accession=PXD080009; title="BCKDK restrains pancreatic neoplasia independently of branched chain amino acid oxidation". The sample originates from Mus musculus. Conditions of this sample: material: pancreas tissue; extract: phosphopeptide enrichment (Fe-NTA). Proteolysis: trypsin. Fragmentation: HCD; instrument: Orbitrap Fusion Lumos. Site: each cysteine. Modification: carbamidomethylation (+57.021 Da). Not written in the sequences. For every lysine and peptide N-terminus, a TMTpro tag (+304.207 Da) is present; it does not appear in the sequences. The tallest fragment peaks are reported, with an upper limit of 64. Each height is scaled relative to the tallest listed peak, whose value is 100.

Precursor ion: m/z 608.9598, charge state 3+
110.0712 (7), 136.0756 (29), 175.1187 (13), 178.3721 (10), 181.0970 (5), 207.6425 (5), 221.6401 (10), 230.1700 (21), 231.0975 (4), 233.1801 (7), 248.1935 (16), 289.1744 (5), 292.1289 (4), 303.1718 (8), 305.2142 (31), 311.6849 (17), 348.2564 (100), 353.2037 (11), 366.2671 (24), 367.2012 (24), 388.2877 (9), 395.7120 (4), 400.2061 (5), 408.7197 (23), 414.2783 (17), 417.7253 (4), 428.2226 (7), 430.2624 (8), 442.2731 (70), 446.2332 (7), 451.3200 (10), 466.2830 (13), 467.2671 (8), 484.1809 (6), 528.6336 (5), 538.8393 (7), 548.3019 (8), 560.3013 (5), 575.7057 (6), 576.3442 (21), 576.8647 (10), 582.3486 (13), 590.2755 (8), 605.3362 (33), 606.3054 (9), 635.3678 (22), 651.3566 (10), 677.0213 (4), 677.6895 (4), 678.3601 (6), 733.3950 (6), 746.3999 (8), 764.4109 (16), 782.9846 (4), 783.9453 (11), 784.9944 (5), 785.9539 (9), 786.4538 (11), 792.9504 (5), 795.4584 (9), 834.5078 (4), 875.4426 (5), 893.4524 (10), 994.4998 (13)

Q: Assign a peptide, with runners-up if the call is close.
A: HYQTEEKS[+79.9663]D
Assignment confidence: 99%

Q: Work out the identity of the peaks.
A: 110.0712: H immonium, 136.0756: Y immonium, 221.6401: b1++, 303.1718: b2++, 305.2142: intact tag, 367.2012: b3++, 408.7197: b4-H2O++, 414.2783: a1, 417.7253: b4++, 442.2731: b1, 605.3362: b2, 635.3678: y3-H3PO4, 733.3950: b3, 764.4109: y4-H3PO4, 893.4524: y5-H3PO4, 994.4998: y6-H3PO4

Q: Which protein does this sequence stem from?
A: General transcription factor IIF subunit 2 (Gtf2f2, Q8R0A0), residues 241 to 249.

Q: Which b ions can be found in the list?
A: b1, b2, b3 and b4.

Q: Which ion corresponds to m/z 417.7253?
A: m/z 417.7253 is labelled b4++, which refers to the first 4 residues (HYQT), charge 2+.

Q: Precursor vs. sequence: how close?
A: Calculated m/z 608.9602 implies an error of -0.7 ppm.